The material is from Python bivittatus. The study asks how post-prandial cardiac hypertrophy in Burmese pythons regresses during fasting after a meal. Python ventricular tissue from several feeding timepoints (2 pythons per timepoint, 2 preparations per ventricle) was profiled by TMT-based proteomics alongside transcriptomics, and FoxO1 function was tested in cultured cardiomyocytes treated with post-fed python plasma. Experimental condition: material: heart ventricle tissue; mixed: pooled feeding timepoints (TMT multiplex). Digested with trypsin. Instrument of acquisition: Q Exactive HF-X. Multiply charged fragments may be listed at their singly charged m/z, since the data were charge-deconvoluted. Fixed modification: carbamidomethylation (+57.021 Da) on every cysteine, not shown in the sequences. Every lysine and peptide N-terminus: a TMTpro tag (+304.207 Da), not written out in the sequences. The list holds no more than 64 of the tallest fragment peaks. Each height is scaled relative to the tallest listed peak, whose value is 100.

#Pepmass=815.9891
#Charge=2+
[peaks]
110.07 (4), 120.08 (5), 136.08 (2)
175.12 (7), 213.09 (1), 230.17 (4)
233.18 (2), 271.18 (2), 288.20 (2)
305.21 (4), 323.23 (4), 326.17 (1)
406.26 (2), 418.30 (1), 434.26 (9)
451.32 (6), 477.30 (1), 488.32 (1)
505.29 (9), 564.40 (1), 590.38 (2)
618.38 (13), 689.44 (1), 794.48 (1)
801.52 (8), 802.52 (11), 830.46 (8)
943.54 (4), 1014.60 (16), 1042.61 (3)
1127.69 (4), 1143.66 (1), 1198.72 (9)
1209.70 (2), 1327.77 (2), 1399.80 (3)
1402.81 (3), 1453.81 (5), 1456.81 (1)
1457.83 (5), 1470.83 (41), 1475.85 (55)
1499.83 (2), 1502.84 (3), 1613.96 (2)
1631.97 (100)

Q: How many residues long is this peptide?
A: It contains 12 residues.

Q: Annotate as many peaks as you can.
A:
- 175.12: y(1)
- 288.20: y(2)
- 488.32: y(4)
- 801.52: y(7)
- 434.26: b(1)
- 505.29: b(2)
- 618.38: b(3)
- 830.46: b(5)
- 943.54: b(6)
- 1042.61: b(7)
- 1143.66: b(8)
- 271.18: y(2)-NH3
- 406.26: a(1)
- 477.30: a(2)
- 590.38: a(3)
- 305.21: whole tag

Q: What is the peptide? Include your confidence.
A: EALPDIVTSIIR, probability 0.99

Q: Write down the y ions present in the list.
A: y1, y2, y4 and y7.